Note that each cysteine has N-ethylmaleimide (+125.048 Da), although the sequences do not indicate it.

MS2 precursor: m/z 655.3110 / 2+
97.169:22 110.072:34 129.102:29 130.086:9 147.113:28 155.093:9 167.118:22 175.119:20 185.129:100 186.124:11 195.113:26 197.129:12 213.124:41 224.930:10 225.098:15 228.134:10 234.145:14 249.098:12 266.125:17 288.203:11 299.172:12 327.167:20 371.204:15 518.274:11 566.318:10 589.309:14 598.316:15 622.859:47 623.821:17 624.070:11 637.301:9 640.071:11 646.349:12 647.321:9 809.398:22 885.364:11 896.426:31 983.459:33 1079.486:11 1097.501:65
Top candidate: (+42.01)-AVNSSGYAFHSK [favoured]
Peaks accounted for:
* 185.129 = a2
* 1097.501 = y10
* 213.124 = b2
* 110.072 = imm(H)
* 983.459 = y9
* 896.426 = y8
* 129.102 = y1-18
* 147.113 = y1
* 195.113 = b2-18
* 809.398 = y7
* 327.167 = b3
* 371.204 = y3
* 225.098 = int. HS
* 234.145 = y2
* 589.309 = y5
* 299.172 = a3
* 518.274 = y4
* 1079.486 = y10-18
* 130.086 = y1-17

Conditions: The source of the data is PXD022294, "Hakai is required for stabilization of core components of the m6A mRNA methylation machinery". The biological source of the sample is Drosophila melanogaster. Experimental condition: strain: S2R+; material: cells; genotype: control knockdown (lacZ dsRNA). Cleavage enzyme: trypsin. MS instrument: Q Exactive Plus | fragmentation: HCD.